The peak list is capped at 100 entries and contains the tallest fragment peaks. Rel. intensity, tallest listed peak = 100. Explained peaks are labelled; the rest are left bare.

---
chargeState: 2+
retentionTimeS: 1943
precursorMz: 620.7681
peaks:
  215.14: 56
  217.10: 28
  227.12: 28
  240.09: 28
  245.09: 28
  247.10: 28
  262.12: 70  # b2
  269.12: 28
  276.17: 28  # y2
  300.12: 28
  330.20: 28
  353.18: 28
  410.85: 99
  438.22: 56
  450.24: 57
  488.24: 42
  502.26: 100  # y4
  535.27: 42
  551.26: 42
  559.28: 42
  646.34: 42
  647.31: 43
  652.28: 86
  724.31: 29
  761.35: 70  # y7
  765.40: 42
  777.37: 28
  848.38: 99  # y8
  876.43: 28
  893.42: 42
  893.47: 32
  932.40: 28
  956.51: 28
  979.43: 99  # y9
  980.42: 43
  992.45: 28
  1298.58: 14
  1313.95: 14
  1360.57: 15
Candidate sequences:
1. FNMSDGSPETR | 99%
Modifications: none; Calculated mass: 1239.5190 Da; Order taken from the database: F1-N2, D5-S7, P8-E9, T10-R11

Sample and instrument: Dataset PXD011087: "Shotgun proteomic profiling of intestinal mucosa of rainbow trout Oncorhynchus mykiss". Derived from Oncorhynchus mykiss. Recorded for this sample: material: posterior intestinal mucosa; treatment: mock exposure (sterile tryptic soya broth); time: 3 days post exposure; extract: FASP tryptic digest. Proteins were cut into peptides with trypsin. Mass spectrometer used: TripleTOF 5600.